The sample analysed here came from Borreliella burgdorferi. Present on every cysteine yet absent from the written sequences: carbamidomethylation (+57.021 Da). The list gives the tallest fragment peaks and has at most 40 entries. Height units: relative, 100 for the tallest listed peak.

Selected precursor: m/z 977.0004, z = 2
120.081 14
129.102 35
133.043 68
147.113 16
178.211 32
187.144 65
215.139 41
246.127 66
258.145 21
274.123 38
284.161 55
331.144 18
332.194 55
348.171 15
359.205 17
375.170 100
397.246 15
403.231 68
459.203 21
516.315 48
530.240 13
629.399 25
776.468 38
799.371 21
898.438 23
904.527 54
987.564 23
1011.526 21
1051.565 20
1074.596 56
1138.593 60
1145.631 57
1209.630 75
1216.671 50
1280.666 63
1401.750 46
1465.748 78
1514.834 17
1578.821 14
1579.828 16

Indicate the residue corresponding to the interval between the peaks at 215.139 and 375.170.
A gap of 160.031 fits cysteine (C) with carbamidomethylation, residue mass 160.031.

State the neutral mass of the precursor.
1951.986 Da, from (m/z − 1.00728) × 2.

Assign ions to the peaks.
y1 +K 147.11, y4 +GGA 332.19, y5 +A 403.23, y6 +L 516.32, y7 +L 629.40, y8 +F 776.47, y10 +GA 904.53, y11 +M(ox) 1051.57, y12 +S 1138.59, y13 +A 1209.63, y14 +A 1280.67, y16 +GQ 1465.75, y17 +I 1578.82, b2 +TI 215.14, b3 +C 375.17, y1-H2O 129.10, y3-NH3 258.15, y11-CH4SO 987.56, y12-CH4SO 1074.60, y13-CH4SO 1145.63, y14-CH4SO 1216.67, y16-CH4SO 1401.75, y17-CH4SO 1514.83, a2 187.14, internal IC-CO 246.13, internal IC 274.12, internal CIG 331.14, internal CIGQ 459.20, Imm-F 120.08, Imm-C(cam) 133.04, y17+i 1579.83

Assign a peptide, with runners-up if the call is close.
- TICIGQAASM(ox)GAFLLAGGAK (confidence 99%)

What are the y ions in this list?
y1, y4, y5, y6, y7, y8, y10, y11, y12, y13, y14, y16 and y17.

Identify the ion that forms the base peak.
The ion b3 accounts for m/z 375.170: the first 3 residues (TIC), charge 1+.